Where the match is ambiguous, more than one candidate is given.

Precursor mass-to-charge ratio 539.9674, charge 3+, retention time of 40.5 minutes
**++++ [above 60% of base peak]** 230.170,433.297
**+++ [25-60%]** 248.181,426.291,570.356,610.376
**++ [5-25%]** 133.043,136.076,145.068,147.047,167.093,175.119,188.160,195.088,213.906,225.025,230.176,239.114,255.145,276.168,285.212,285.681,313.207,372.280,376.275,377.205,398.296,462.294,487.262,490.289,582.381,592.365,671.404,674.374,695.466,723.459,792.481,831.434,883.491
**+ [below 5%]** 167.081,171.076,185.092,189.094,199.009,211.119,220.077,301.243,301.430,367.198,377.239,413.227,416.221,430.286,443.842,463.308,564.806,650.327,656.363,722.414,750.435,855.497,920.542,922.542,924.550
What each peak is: 433.297: y2+, 230.170: intact tag, 426.291: b2-CH4SO+, 570.356: y3+, 610.376: b4-CH4SO+, 490.289: b2+, 285.681: y3++, 376.275: y1+, 133.043: C(cam) immonium, 377.205: b1+, 671.404: y4+, 723.459: b5-CH4SO+, 674.374: b4+, 462.294: a2+, 831.434: y5+, 883.491: b6-CH4SO+, 656.363: b4-H2O+, 564.806: y8++, 416.221: y5++
Ranked matches:
1. [+229.1629]-M[+15.9949]IPSLC[+57.0215]THGK[+229.1629], confident
Chemical formula: C64[13C]8H122N16[15N]2O19S2 | Intensity explained: 58% | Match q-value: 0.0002 | From protein: Fibrillin-1 (Fbn1, Q61554) | Species: Mus musculus | Neutral mass: 1616.880 Da

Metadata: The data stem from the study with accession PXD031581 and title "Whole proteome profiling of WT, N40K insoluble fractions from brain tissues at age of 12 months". The sample was prepared from Mus musculus. Insoluble proteome of hippocampus from 12-month-old wild-type and N40K transgenic mice (splicing-related Alzheimer's disease model) was profiled to find protein changes in insoluble fractions. Samples were TMT-multiplexed and fractionated by basic pH reverse-phase chromatography before LC-MS/MS. Conditions of this sample: run type: fraction series; material: hippocampus; time: 12 months of age; extract: RIPA-insoluble fraction (8 M urea, 2% SDS); tmt mix: wild type and N40K transgenic; fraction: 30. The proteins had been digested by trypsin. Fragmentation was carried out by HCD, with Q Exactive HF as the instrument.